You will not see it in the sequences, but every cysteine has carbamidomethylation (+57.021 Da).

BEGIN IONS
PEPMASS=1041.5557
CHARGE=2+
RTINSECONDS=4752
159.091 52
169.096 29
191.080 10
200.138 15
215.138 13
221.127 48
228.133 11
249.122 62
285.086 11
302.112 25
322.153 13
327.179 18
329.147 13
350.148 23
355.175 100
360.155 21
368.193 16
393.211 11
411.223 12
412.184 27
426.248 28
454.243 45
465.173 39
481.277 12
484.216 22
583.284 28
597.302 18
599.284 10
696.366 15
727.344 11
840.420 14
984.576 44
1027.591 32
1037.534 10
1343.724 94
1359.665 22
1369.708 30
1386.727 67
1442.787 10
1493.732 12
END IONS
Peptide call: EIPAWVPFDPAAQITKQK[Carbamyl] [doubtful]; or EIPAWVPFDPAAQITK[Carbamyl]QK [doubtful]
Positional isomers that this scan does not fully resolve.
Measured neutral mass: 2081.097 Da
Annotation (top candidate): 159.091 -> W immonium | 215.138 -> a2 | 355.175 -> int PAW | 360.155 -> int PFD | 368.193 -> int PAAQ | 393.211 -> b4-H2O | 411.223 -> b4 | 454.243 -> int PAWV | 481.277 -> int PAAQI | 597.302 -> b5 | 599.284 -> int PFDPAA | 696.366 -> b6 | 1027.591 -> y9 | 1369.708 -> y12-NH3 | 1386.727 -> y12

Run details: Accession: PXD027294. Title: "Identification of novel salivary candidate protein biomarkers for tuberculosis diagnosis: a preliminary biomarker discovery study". Sample origin: Homo sapiens. The digesting enzyme was trypsin. The instrument was Q Exactive, and the fragmentation method was HCD.